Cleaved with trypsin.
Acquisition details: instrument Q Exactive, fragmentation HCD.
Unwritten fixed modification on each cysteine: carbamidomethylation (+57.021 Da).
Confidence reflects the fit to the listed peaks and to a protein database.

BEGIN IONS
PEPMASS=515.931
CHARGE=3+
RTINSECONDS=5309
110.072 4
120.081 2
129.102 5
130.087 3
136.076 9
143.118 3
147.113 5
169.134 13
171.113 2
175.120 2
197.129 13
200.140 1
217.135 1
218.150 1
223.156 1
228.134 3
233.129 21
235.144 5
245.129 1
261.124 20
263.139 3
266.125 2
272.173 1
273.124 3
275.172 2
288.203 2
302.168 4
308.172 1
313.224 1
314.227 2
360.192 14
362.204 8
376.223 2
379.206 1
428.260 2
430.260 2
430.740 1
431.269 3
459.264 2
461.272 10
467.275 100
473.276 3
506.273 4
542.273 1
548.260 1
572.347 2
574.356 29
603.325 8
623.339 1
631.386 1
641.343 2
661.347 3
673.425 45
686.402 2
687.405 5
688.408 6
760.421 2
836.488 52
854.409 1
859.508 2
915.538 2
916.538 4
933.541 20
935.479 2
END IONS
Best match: AGHIYVSGSAPSFPR
Estimated confidence: 0.85
Runners-up: something else, 0.15
Modified residues: none
Monoisotopic mass: 1544.7736 Da
Explained intensity: 9%
Taxon: Bos taurus
Measured neutral mass: 1544.771 Da
Specificity: one end was not made by the enzyme
Order not shown by the fragments: A1-H3, S7-A10, S12-F13
Fragment ions:
  110.072 imm. H
  120.081 imm. F
  136.076 imm. Y
  175.120 y1
  245.129 y4-NH3++
  266.125 b3
  272.173 y2
  302.168 y5++
  379.206 b4
  506.273 y4
  542.273 b5
  603.325 y5
  641.343 b6
  854.409 b9-H2O